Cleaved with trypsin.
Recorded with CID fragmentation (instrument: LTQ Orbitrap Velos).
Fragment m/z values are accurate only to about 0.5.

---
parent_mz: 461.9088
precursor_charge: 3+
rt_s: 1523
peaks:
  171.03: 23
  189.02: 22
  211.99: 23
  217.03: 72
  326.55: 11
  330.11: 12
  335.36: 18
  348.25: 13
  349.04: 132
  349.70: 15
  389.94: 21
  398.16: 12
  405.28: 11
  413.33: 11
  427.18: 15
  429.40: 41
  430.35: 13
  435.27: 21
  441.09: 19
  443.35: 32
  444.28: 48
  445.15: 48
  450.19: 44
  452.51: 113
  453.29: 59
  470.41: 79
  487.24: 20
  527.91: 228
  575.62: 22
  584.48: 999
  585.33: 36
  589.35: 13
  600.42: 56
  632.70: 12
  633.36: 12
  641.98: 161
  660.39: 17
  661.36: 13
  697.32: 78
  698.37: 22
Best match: TDLDNKPIENPK
Match confidence: near certain, 99%
Precursor mass error: +0.3 ppm | Explained intensity: 71% | Backbone bonds with an ion: 6 of 11 | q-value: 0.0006 | Order not shown by the fragments: N5-K6, I8-K12
Identified fragments: y10 2+ = 584.48 | y9 2+ = 527.91 | y11 2+ = 641.98 | y6 2+ = 349.04 | y8 2+ = 470.41 | y6 = 697.32 | b2 = 217.03 | y5 = 600.42 | a2 = 189.02 | y6 iso1 = 698.37